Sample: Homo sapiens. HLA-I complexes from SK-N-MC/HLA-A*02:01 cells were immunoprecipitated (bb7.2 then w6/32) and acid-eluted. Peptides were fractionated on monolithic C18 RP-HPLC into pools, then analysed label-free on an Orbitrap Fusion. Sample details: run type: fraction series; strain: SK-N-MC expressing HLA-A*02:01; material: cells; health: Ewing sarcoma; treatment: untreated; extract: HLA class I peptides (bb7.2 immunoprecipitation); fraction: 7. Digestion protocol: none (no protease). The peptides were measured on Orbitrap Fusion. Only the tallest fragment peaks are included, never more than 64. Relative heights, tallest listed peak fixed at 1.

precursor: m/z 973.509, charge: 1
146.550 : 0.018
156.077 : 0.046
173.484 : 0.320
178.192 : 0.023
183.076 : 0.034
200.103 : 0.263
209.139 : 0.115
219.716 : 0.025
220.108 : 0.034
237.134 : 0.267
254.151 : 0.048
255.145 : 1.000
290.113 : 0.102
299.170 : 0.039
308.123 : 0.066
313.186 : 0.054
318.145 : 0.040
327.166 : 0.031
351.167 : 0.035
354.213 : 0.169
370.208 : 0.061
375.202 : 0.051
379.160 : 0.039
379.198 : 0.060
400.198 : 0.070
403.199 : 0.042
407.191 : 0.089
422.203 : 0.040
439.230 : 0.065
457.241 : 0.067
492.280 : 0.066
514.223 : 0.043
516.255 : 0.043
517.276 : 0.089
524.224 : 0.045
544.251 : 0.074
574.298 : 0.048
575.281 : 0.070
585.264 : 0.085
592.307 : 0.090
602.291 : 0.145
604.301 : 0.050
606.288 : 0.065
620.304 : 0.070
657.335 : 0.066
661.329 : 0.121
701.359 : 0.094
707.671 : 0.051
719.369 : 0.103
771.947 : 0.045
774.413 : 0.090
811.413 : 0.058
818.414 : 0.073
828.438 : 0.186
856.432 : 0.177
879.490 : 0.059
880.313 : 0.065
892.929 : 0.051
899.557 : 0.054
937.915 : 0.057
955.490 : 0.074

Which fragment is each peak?
y2 = 255.15 | y3 = 354.21 | y4 = 517.28 | y6 = 661.33 | y7 = 774.41 | b2 = 200.10 | b3 = 313.19 | b4 = 370.21 | b5 = 457.24 | b6 = 620.30 | b7 = 719.37 | b8 = 856.43 | y2-H2O = 237.13 | b5-H2O = 439.23 | b6-H2O = 602.29 | b7-H2O = 701.36 | a6 = 592.31 | a8 = 828.44 | prec-H2O = 955.49 | internal GSY-H2O = 290.11 | internal QIG = 299.17 | internal GSY = 308.12 | internal YVH = 400.20 | internal GSYV = 407.19

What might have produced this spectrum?
AQIGSYVHV, probability 99%